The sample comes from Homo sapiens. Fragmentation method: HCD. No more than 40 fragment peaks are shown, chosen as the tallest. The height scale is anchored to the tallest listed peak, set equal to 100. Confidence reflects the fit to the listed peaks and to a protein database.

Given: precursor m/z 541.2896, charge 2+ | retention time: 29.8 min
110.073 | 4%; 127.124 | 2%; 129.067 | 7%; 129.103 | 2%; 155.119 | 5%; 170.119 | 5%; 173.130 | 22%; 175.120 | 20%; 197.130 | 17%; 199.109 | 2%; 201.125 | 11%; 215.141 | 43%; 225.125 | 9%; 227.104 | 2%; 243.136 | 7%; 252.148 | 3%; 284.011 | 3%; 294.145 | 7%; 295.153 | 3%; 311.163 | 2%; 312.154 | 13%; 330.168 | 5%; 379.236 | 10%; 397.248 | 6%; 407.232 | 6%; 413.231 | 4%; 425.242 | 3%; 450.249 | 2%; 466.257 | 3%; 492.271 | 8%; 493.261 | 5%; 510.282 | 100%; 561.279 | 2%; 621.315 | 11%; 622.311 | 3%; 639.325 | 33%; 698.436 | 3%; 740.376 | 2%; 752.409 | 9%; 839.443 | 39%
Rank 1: Q(+0.98)ISIEPTHR (99%)
Modified residues: deamidation on Q1
Theoretical neutral mass: 1080.5564 Da
Mass error: +7.6 ppm
Matched intensity: 79%
Backbone bonds with an ion: 6 of 8
From protein: Protocadherin-20 (PCDH20, Q8N6Y1)
Position in protein: 871-879
Organism: Homo sapiens
Order not shown by the fragments: Q1-I2, T7-H8
Fragment annotation:
110.073 | 4% H immonium; 127.124 | 2% ?; 129.067 | 7% ?; 129.103 | 2% ?; 155.119 | 5% ?; 170.119 | 5% ?; 173.130 | 22% internal IS-CO; 175.120 | 20% y1; 197.130 | 17% ?; 199.109 | 2% internal PT; 201.125 | 11% internal IS; 215.141 | 43% a2; 225.125 | 9% b2-H2O; 227.104 | 2% internal EP; 243.136 | 7% b2; 252.148 | 3% ?; 284.011 | 3% ?; 294.145 | 7% ?; 295.153 | 3% y2-NH3; 311.163 | 2% y5-H2O++; 312.154 | 13% b3-H2O; 330.168 | 5% b3; 379.236 | 10% ?; 397.248 | 6% ?; 407.232 | 6% ?; 413.231 | 4% y3; 425.242 | 3% b4-H2O; 450.249 | 2% ?; 466.257 | 3% ?; 492.271 | 8% y4-H2O; 493.261 | 5% ?; 510.282 | 100% y4; 561.279 | 2% ?; 621.315 | 11% y5-H2O; 622.311 | 3% ?; 639.325 | 33% y5; 698.436 | 3% ?; 740.376 | 2% ?; 752.409 | 9% y6; 839.443 | 39% y7